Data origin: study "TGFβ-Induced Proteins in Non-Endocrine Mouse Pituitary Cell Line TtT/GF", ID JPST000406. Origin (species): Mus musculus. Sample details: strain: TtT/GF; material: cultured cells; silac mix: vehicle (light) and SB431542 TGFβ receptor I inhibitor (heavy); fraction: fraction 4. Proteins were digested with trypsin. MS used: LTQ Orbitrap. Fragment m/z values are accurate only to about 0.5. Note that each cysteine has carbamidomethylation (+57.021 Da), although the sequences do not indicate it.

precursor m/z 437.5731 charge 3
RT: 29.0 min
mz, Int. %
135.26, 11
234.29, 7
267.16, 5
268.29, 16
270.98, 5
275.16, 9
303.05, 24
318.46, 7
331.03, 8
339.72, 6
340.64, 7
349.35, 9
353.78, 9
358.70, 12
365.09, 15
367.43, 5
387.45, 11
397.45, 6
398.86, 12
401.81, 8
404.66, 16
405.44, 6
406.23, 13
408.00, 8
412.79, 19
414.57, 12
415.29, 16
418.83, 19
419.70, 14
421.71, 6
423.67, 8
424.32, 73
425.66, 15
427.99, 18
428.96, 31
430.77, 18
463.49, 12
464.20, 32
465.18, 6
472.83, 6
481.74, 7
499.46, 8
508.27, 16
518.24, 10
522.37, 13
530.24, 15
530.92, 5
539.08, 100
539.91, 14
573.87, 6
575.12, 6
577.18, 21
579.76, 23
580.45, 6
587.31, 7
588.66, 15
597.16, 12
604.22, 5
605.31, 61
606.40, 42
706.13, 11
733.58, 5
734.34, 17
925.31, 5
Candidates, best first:
#1 VK[+6.0201]DDIESLHDK[+6.0201], 99%
Modifications: a heavy SILAC label on K2 and a heavy SILAC label on K11
Matched intensity: 48%
Bond coverage: 9 of 10
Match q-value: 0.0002
From protein: Cytoplasmic dynein 1 heavy chain 1 (Dync1h1, Q9JHU4)
Protein positions: 610-620
Order taken from the database: L8-H9
Fragment annotation:
234.29  b2
303.05  y5²⁺
353.78  b6²⁺
358.70  y6-H2O²⁺
397.45  b7²⁺
404.66  y10³⁺
424.32  y7²⁺
464.20  b4
465.18  b4 M+1
472.83  y8-H2O²⁺
481.74  y8²⁺
518.24  y4
522.37  b9²⁺
530.24  y9-H2O²⁺
539.08  y9²⁺
577.18  b5
579.76  b10²⁺
587.31  y5-H2O
605.31  y5
734.34  y6